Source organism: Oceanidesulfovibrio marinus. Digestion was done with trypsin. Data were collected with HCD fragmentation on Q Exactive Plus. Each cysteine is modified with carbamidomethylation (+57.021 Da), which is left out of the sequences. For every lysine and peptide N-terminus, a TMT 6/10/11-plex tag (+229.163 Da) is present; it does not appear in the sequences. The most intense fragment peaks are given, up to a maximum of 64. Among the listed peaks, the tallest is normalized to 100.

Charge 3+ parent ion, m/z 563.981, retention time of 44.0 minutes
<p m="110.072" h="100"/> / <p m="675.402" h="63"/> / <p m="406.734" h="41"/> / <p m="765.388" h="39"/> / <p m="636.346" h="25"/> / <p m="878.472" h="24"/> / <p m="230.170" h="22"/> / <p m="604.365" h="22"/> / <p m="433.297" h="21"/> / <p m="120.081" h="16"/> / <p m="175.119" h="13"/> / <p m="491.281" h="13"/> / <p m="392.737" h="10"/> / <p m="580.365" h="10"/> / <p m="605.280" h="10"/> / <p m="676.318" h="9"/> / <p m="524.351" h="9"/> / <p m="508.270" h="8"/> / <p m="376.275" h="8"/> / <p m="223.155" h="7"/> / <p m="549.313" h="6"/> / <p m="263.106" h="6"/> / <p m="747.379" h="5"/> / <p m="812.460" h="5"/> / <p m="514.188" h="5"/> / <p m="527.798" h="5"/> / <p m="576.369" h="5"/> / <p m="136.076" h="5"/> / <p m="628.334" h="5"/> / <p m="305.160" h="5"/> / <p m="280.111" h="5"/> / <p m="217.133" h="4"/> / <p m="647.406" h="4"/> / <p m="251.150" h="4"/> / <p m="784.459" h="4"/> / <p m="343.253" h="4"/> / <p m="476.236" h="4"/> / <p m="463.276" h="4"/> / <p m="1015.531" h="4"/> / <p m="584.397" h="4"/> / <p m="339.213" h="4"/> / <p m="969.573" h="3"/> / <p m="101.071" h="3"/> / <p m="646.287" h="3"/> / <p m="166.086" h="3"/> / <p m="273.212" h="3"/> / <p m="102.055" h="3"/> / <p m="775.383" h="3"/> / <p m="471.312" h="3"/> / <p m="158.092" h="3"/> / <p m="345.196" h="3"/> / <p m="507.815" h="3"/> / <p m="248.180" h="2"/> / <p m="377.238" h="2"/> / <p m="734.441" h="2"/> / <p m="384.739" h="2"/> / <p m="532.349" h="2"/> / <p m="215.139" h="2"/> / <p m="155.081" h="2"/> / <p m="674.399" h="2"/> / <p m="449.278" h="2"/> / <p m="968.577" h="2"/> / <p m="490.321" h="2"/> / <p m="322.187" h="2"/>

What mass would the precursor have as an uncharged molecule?
The calculation (m/z − 1.00728) × 3 returns 1688.921 Da.

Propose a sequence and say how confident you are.
FNLAHIESGGIFR, firm

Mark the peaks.
102.055 = immonium E; 110.072 = immonium H; 120.081 = immonium F; 158.092 = y1-NH3; 175.119 = y1; 223.155 = internal HI-CO; 230.170 = cleaved tag; 251.150 = internal HI; 305.160 = y2-NH3; 322.187 = y2; 377.238 = b1; 406.734 = b5 2+; 463.276 = b6 2+; 491.281 = b2; 508.270 = y9 2+; 527.798 = b7 2+; 549.313 = y5; 576.369 = a3; 604.365 = b3; 628.334 = b10 2+; 636.346 = y6; 647.406 = a4; 675.402 = b4; 747.379 = y7-H2O; 765.388 = y7; 812.460 = b5; 878.472 = y8; 1015.531 = y9